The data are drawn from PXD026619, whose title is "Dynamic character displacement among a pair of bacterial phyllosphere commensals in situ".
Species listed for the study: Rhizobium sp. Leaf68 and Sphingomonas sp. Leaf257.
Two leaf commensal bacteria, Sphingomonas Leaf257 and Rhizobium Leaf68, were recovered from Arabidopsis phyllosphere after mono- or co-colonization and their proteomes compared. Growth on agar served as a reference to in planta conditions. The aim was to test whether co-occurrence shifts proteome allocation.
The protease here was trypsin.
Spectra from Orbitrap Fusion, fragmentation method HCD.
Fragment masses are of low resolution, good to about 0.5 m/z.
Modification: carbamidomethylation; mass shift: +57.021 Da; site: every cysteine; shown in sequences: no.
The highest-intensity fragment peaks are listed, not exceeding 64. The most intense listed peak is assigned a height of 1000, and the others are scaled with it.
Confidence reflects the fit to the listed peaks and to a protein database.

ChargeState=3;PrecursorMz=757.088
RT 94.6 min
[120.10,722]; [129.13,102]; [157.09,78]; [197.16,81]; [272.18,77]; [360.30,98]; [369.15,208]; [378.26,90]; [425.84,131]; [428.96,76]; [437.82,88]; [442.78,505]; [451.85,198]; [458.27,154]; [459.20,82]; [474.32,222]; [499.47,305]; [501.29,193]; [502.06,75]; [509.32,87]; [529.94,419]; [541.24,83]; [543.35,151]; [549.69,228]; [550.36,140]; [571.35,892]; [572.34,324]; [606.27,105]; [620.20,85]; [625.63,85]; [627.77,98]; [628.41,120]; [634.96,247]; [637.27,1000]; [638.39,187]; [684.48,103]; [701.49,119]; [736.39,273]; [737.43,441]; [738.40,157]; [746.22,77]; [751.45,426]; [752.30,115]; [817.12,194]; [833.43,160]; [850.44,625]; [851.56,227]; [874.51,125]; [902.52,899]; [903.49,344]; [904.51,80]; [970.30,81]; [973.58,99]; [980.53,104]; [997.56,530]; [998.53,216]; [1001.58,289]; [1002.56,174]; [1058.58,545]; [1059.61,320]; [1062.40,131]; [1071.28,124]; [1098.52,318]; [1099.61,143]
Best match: RSTILPSFVGLTFNVYNGRK
Match confidence: secure
Could also be: none close
Modified residues: none; Elemental formula: C104H165N29O28; Theoretical neutral mass: 2268.2379 Da; Intensity explained: 81%; Backbone bonds with an ion: 14 of 19; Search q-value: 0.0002; Protein: 30S ribosomal protein S19 (rpsS, A0ABU5LV97); Residues: 38-57; Observed mass: 2268.242 Da; Order not shown by the fragments: R1-I4, P6-S7, G18-R19
Fragment assignments: 120.10 [imm F] | 129.13 [a1 or y1-H2O] | 360.30 [y3] | 378.26 [b7++] | 425.84 [y7++] | 451.85 [b8++] | 458.27 [b4] | 474.32 [y4] | 499.47 [y8++] | 501.29 [b9++] | 529.94 [b10++] | 543.35 [a5] | 571.35 [b5] | 572.34 [b5 iso1] | 606.27 [y10++] | 634.96 [y11++] | 637.27 [y5] | 638.39 [y5 iso1] | 684.48 [y12++] | 701.49 [b13-H2O++] | 736.39 [y6] | 737.43 [b7-H2O] | 751.45 [p-H2O+++] | 817.12 [b15++] | 833.43 [y7-NH3] | 850.44 [y7] | 851.56 [y7 iso1] | 874.51 [a8] | 902.52 [b8] | 903.49 [b8 iso1] | 973.58 [a9] | 980.53 [y8-NH3] | 997.56 [y8] | 998.53 [y8 iso1] | 1001.58 [b9] | 1002.56 [b9 iso1] | 1058.58 [b10] | 1059.61 [b10 iso1] | 1062.40 [b19++] | 1098.52 [y9] | 1099.61 [y9 iso1]